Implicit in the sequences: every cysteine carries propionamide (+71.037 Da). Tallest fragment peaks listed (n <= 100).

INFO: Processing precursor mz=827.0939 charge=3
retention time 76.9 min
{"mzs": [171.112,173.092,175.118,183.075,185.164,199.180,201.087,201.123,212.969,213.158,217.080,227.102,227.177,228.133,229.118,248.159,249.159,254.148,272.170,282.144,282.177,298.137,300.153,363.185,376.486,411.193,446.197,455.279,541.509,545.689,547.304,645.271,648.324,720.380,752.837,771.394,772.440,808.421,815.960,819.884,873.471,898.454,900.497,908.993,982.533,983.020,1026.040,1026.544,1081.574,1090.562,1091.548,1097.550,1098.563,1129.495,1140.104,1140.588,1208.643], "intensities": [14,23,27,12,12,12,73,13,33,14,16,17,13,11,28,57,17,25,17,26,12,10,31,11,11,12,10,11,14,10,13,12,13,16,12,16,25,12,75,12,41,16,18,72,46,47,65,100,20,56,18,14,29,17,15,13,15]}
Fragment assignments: 248.16 is y2 +TK | 363.19 is y3 +D | 547.30 is y5 +AL | 772.44 is y14(2+) | 815.96 is y15(2+) +S | 873.47 is y16(2+) +N(deam) | 908.99 is y17(2+) +A | 982.53 is y18(2+) +F | 1026.04 is y19(2+) +S | 1090.56 is y20(2+) +E | 1140.10 is y21(2+) +V | 201.09 is b2 +EA | 300.15 is b3 +V | 455.28 is y9-H2O(2+) | 183.08 is b2-H2O | 282.14 is b3-H2O | 411.19 is b4-H2O | 1129.50 is b11-NH3 | 173.09 is a2 | 171.11 is int(AV) | 201.12 is int(LS) | 217.08 is int(ES) | 229.12 is int(VE) | 1026.54 is y19(2+) isotope
Top hit: EAVESFAN(deam)SPLSYRPVAIALDTK - 0.99
Chemical formula: C111H175N27O37 | Theoretical neutral mass: 2478.2642 Da | Precursor error: -1.8 ppm | Organism: Bos taurus | Residues whose order the peaks leave open: E1-A2, P10-I18, A19-L20, T22-K23

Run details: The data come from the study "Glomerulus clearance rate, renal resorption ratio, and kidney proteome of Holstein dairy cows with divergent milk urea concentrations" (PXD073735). Origin (species): Bos taurus. Sample conditions: strain: German Holstein; material: kidney cortex and medulla; medium: total mixed ration, 15% crude protein. Digestion of the proteins employed trypsin. MS used: Q Exactive HF.